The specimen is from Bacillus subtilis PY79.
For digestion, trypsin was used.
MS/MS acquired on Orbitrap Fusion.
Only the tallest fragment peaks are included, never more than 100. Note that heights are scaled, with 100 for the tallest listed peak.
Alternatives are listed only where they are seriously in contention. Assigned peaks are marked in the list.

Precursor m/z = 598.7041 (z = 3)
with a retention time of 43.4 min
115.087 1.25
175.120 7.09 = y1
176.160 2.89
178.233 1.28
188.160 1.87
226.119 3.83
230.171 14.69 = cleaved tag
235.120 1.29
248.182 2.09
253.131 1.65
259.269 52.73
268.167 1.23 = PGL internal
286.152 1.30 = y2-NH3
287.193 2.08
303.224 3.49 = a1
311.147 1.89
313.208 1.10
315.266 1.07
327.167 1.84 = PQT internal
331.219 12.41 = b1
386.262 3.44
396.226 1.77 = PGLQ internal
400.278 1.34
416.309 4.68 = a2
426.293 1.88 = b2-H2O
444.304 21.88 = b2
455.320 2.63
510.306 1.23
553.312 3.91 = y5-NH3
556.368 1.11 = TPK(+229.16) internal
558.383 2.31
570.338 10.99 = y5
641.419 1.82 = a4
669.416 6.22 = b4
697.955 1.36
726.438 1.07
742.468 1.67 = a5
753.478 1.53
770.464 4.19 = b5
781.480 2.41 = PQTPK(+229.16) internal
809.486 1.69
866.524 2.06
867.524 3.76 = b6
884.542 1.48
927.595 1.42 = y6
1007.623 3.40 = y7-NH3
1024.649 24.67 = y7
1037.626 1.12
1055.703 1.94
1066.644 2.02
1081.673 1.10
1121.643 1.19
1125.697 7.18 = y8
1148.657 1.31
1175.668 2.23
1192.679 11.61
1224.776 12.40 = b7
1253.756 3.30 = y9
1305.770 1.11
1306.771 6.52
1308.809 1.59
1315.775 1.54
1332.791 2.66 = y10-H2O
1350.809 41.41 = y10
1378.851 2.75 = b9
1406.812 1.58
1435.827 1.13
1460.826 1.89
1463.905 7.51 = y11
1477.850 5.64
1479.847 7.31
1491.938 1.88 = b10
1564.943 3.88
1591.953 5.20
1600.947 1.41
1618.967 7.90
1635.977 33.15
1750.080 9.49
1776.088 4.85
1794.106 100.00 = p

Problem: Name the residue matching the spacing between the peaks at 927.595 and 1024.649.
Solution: Measured gap 97.054 versus residue mass 97.053: a match to proline (P).

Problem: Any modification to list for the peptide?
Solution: Yes (a TMT 6/10/11-plex tag on the N-terminus and a TMT 6/10/11-plex tag on K7).

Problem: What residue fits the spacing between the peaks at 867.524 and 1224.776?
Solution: They sit 357.252 apart, and that matches lysine (K) with a TMT 6/10/11-plex tag (residue mass 357.258).

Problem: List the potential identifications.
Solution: (+229.16)-TLPQTPK(+229.16)PGLQR (prob. 99%)

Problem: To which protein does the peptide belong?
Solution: DNA gyrase subunit B (gyrB, P05652), residues 561 to 572.